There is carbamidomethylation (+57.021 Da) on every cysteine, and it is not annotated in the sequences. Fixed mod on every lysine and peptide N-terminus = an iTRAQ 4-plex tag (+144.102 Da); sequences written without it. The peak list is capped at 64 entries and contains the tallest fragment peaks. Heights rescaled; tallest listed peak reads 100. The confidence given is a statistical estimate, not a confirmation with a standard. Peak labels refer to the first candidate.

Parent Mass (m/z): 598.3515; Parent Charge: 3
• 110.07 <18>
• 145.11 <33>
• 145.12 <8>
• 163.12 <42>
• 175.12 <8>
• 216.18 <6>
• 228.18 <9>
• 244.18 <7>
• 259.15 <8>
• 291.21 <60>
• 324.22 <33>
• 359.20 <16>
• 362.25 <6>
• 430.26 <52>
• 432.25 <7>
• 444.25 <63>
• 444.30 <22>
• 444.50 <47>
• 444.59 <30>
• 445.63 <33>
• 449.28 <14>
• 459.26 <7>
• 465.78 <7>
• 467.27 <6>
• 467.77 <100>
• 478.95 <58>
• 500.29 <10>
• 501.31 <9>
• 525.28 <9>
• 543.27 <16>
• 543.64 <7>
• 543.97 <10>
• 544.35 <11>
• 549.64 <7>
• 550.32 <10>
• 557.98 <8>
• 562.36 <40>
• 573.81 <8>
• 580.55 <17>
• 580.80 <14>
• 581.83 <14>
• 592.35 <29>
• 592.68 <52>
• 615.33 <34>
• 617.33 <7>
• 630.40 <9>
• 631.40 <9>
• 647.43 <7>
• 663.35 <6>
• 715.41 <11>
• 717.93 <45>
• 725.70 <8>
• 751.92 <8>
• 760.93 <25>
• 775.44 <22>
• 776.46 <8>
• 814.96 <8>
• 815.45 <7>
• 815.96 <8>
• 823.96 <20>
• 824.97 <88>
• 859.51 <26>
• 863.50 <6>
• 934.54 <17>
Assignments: 291.21 y1+; 647.43 y4+; 324.22 y4++; 863.50 y6+; 432.25 y6++; 934.54 y7+; 467.77 y7++; 525.28 y8++; 581.83 y9++; 717.93 y10++; 478.95 y10+++; 775.44 y11++; 244.18 b1+; 359.20 b2+; 631.40 b3+; 859.51 b5+; 430.26 b5++; 465.78 b6++; 573.81 b8++; 617.33 b9++; 751.92 b11++; 630.40 y4-NH3+; 459.26 y7-NH3++; 500.29 b7-H2O++; 216.18 a1+; 592.35 precursor-H2O+++; 592.68 precursor-NH3+++; 501.31 internal DKL; 145.11 tag ion
Proposed sequence: VDKLDASESLRK (99%)
Formula: C69[13C]9H137N20[15N]3O24; Calculated mass: 1792.0420 Da; Error: -5.2 ppm; Explained intensity: 50%; Bonds covered: 9 of 11; Protein: Clathrin heavy chain 1 (CLTC, Q00610); Taxon: Homo sapiens; Observed mass: 1792.033 Da; Order taken from the database: S7-E8, L10-R11

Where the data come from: The biological material was derived from Homo sapiens. Conditions of this sample: strain: HCT116; material: cells; health: colorectal cancer; itraq mix: metastatic clone (116, 117) vs non-metastatic parent clone (114, 115). Protein digestion was performed with trypsin. These spectra were measured on LTQ Orbitrap Velos.